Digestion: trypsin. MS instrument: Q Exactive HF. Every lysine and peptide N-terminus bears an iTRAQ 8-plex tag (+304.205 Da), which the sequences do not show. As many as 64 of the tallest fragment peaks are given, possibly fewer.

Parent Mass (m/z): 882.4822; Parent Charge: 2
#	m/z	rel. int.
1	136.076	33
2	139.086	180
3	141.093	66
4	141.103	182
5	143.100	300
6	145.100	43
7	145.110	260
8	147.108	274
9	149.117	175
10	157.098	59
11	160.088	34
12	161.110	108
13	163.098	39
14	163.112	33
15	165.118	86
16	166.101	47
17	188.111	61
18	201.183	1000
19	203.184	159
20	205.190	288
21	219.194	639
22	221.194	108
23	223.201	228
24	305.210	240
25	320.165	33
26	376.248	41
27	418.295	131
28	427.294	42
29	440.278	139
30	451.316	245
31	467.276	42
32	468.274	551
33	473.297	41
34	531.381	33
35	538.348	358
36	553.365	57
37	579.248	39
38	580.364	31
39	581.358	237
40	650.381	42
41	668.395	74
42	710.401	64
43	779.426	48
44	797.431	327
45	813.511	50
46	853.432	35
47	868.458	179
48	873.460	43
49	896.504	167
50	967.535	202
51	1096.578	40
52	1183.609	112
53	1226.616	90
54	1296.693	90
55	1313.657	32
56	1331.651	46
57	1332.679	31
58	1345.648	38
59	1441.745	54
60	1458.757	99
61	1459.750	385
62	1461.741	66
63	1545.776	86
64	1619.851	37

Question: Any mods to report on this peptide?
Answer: Nope.

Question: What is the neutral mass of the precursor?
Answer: Subtract 1.00728 from the m/z and multiply the result by 2: 1762.950 Da.

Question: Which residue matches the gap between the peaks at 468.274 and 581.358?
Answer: Observed difference: 113.084. Matching residue: leucine or isoleucine (L/I). Residue mass: 113.084.

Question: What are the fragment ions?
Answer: 468.274 (b1) | 538.348 (y2) | 797.431 (b4) | 451.316 (y1) | 305.210 (tag ion) | 581.358 (b2) | 967.535 (b6) | 868.458 (y6) | 896.504 (b5) | 440.278 (a1) | 1183.609 (y9) | 1226.616 (b9) | 1296.693 (y10) | 668.395 (b3) | 710.401 (y4) | 553.365 (a2) | 779.426 (b4-H2O) | 650.381 (b3-H2O) | 1096.578 (y8) | 136.076 (imm Y) | 1313.657 (b10)

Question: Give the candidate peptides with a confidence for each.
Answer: YLSEVASGDSK
How sure: secure
Close rivals: none

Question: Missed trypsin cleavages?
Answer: None present.

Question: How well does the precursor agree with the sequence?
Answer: From the calculated m/z, 882.4854, an error of -3.6 ppm follows.

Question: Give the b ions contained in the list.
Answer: b1, b2, b3, b4, b5, b6, b9 and b10.